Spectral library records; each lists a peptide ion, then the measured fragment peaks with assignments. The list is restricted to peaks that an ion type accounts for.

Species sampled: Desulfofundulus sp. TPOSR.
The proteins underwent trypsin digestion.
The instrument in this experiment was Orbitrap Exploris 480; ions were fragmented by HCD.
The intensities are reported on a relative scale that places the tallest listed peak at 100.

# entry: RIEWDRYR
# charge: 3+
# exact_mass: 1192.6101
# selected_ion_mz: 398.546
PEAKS
m/z 102.055 (10) immonium E
m/z 112.087 (18) immonium R-NH3
m/z 136.076 (7) immonium Y
m/z 157.108 (6) y1-H2O
m/z 159.092 (31) immonium W
m/z 175.119 (29) y1
m/z 242.199 (6) a2
m/z 247.646 (61) y3(2+)
m/z 270.194 (14) b2
m/z 296.647 (5) y4-NH3(2+)
m/z 338.182 (22) y2
m/z 371.241 (12) a3
m/z 382.212 (5) b3-NH3
m/z 389.686 (4) y5-NH3(2+)
m/z 392.541 (4) prec-H2O(3+)
m/z 392.870 (100) prec-NH3(3+)
m/z 428.726 (19) b6(2+)
m/z 453.714 (4) y6-H2O(2+)
m/z 462.722 (21) y6(2+)
m/z 477.259 (16) y3-NH3
m/z 494.284 (6) y3
m/z 510.253 (5) b7(2+)
m/z 519.264 (65) y7(2+)
m/z 585.318 (9) b4
m/z 592.286 (33) y4-NH3
m/z 683.315 (9) b5-NH3
m/z 700.344 (30) b5
m/z 778.372 (12) y5-NH3
m/z 907.413 (6) y6-NH3
Match probability: 0.99

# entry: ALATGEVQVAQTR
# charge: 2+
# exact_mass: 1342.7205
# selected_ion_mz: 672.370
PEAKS
m/z 145.097 (7) internal-AT-CO
m/z 157.134 (52) a2
m/z 159.077 (5) internal-TG
m/z 173.094 (10) internal-AT
m/z 175.120 (11) y1
m/z 185.129 (69) b2
m/z 187.073 (5) internal-GE
m/z 200.105 (6) internal-AQ
m/z 228.135 (6) internal-VQ
m/z 256.167 (26) b3
m/z 276.167 (12) y2
m/z 288.120 (15) internal-TGE
m/z 339.206 (6) b4-H2O
m/z 357.215 (11) b4
m/z 387.190 (4) internal-TGEV
m/z 396.229 (5) b5-H2O
m/z 404.226 (16) y3
m/z 475.265 (49) y4
m/z 525.269 (8) b6-H2O
m/z 543.281 (7) b6
m/z 571.304 (14) y11-H2O(2+)
m/z 574.333 (48) y5
m/z 624.340 (5) b7-H2O
m/z 642.346 (4) b7
m/z 663.367 (9) prec-H2O(2+)
m/z 663.859 (5) prec-NH3(2+)
m/z 685.372 (6) y6-NH3
m/z 702.392 (73) y6
m/z 784.429 (6) y7-NH3
m/z 801.461 (57) y7
m/z 913.472 (5) y8-NH3
m/z 930.510 (31) y8
m/z 987.527 (100) y9
m/z 1088.572 (66) y10
m/z 1141.601 (8) y11-H2O
m/z 1159.612 (53) y11
Match probability: 0.99

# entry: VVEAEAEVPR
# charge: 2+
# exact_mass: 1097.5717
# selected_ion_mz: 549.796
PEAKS
m/z 102.056 (4) immonium E
m/z 112.088 (3) immonium R-NH3
m/z 157.109 (2) y1-H2O
m/z 171.150 (67) a2
m/z 173.094 (3) internal-EA-CO
m/z 175.120 (5) y1
m/z 183.078 (3) internal-EA-H2O
m/z 199.145 (32) b2
m/z 201.088 (6) internal-EA
m/z 201.124 (5) internal-VE-CO
m/z 229.119 (6) internal-VE
m/z 255.146 (5) y2-NH3
m/z 272.173 (16) y2
m/z 300.157 (3) internal-VEA
m/z 312.121 (4) internal-EAE-H2O
m/z 328.188 (10) b3
m/z 330.134 (2) internal-EAE
m/z 371.242 (12) y3
m/z 399.228 (4) b4
m/z 429.201 (2) internal-VEAE
m/z 500.288 (11) y4
m/z 571.322 (31) y5
m/z 682.358 (4) y6-H2O
m/z 700.366 (28) y6
m/z 771.403 (47) y7
m/z 882.438 (10) y8-H2O
m/z 900.446 (100) y8
m/z 999.509 (10) y9
Match probability: 0.99